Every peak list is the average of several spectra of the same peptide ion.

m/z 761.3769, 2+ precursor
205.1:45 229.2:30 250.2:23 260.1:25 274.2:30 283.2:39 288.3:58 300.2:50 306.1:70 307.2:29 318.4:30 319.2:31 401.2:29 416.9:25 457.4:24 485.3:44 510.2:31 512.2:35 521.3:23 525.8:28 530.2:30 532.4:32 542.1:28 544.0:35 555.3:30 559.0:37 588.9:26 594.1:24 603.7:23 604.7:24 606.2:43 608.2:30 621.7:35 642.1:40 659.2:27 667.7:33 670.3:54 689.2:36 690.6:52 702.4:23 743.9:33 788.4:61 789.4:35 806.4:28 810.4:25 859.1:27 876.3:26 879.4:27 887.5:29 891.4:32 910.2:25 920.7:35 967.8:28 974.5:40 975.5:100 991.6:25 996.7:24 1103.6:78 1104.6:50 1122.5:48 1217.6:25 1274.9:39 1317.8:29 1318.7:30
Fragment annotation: 689.2 y6 | 788.4 y7 | 887.5 y8 | 974.5 y9 | 1103.6 y10 | 1317.8 y12 | 205.1 b2 | 306.1 b3 | 1318.7 b12 | 300.2 y3-H2O | 401.2 b4-H2O | 530.2 b5-H2O | 789.4 y7 iso1 | 1104.6 y10 iso1
Top candidate: GM(ox)TLESVVELENGK, 0.99
PTMs: oxidation on M2
Formula: C63H108N16O25S
Theoretical neutral mass: 1520.7392 Da
Source protein: Spermidine/putrescine import ATP-binding protein PotA (potA, P69874)

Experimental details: Source species: Escherichia coli. Peptides were fragmented with HCD. Expect fragment mass errors of up to 0.5 m/z.